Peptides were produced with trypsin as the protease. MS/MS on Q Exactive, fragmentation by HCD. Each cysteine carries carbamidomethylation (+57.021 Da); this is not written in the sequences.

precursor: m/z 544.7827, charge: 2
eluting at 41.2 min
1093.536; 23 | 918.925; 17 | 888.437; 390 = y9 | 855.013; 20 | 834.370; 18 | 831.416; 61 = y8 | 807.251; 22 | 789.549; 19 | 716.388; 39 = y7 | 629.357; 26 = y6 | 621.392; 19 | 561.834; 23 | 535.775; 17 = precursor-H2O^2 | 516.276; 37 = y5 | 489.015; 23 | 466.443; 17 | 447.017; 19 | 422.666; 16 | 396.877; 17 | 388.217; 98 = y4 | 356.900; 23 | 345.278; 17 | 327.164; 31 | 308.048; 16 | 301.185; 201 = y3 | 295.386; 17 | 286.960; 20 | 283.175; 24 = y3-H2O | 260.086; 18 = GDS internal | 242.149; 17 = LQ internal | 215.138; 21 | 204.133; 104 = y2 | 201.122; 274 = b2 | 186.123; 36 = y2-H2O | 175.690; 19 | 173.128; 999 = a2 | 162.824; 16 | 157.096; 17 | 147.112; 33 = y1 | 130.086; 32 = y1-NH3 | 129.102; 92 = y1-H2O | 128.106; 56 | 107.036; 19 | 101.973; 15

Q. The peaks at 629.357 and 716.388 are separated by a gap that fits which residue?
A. The residue matching the gap of 87.031 is serine (S), residue mass 87.032.

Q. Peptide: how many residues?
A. Residues: 11.

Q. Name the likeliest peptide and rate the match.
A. SLGDSLQSPGK
ID confidence: 0.99
Lower-ranked matches: none

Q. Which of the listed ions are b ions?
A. b2.

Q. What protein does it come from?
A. Trehalose-phosphatase (Bm1_08695, A8NS89), residues 408 to 418.

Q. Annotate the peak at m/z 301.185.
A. The ion observed at m/z 301.185 is y3. It represents the last 3 residues (PGK), charge 1+.